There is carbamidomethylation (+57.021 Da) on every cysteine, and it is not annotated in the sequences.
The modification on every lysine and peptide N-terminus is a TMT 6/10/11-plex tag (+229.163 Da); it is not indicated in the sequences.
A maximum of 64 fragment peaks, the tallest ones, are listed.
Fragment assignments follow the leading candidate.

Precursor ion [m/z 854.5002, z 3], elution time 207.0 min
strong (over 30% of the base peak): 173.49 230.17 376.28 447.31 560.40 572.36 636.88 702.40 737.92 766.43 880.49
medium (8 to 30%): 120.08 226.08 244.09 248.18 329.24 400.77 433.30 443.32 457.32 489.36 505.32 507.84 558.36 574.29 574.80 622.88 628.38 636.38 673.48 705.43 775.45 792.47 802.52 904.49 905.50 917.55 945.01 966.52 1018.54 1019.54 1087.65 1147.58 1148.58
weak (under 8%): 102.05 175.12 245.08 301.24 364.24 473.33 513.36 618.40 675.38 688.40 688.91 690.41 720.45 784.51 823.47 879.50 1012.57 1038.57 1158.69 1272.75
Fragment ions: Imm-E (102.05) | whole tag (230.17) | int(DE) (245.08) | a1 (301.24) | b1 (329.24) | y1 (376.28) | b3++ (400.77) | y2 (447.31) | b4++ (457.32) | b5++ (507.84) | y3 (560.40) | b6++ (572.36) | b7++ (636.88) | y4 (673.48) | b8++ (702.40) | b9++ (737.92) | b10++ (766.43) | y5-H2O (784.51) | y5 (802.52) | b12++ (880.49) | y6 (917.55) | b13++ (945.01) | y8 (1087.65) | y9 (1158.69) | b7 (1272.75)
ID: VKNLTEEMAGLDEIIAK (prob. 0.99)
Mods: only the fixed ones; Elemental formula: C105[13C]12H200N23[15N]3O34S; Mass error: +1.3 ppm; Intensity explained: 62%; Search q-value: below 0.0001; Order not shown by the fragments: K2-N3

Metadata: The sample comes from Sus scrofa domesticus. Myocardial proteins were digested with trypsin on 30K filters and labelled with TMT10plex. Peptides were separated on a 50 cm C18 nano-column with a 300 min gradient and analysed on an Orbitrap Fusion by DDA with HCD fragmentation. Sample details: strain: Large White; material: myocardial tissue. Proteolysis: trypsin. Fragmentation: HCD; instrument: Orbitrap Fusion.